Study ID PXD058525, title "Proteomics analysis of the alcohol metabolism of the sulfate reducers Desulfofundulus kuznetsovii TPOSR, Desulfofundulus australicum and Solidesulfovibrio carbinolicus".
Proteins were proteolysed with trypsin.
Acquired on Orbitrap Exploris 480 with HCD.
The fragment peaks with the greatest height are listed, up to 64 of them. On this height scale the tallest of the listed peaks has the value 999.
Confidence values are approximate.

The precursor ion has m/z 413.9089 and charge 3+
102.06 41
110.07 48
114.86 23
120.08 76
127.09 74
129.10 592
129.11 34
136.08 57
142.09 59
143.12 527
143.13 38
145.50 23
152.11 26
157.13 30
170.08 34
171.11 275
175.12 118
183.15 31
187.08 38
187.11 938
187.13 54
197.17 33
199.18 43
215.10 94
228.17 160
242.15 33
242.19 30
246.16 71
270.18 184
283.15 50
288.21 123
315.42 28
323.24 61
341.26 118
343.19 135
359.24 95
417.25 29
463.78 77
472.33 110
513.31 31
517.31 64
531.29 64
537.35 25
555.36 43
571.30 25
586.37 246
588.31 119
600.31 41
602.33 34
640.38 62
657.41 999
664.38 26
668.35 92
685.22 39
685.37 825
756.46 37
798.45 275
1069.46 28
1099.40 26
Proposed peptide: DVVKLPGNEIR [confident, 99%]
Modifications: none
Elemental formula: C54H94N16O17
Cleavages seen: 9 of 10
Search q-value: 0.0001
Protein match: FAD-binding oxidoreductase (C3Y92_05360, A0A4P6HLB4)
Position in protein: 306-316
Residues the ladder does not order: D1-V2
Peak labels: 102.06: Imm-E; 129.11: Imm-R; 175.12: y1; 187.11: a2; 215.10: b2; 288.21: y2; 341.26: internal-VKL; 343.19: y6(2+); 417.25: y3; 463.78: y8(2+); 513.31: y9(2+); 531.29: y4; 537.35: b5-H2O; 555.36: b5; 571.30: y5-NH3; 588.31: y5; 668.35: y6-NH3; 685.37: y6; 798.45: y7
Further peaks fit a co-eluting peptide: AVANLLAR/2 at m/z 414.26, with 171.11: b2; 242.15: b3; 246.16: y2; 359.24: y3; 472.33: y4; 586.37: y5; 657.41: y6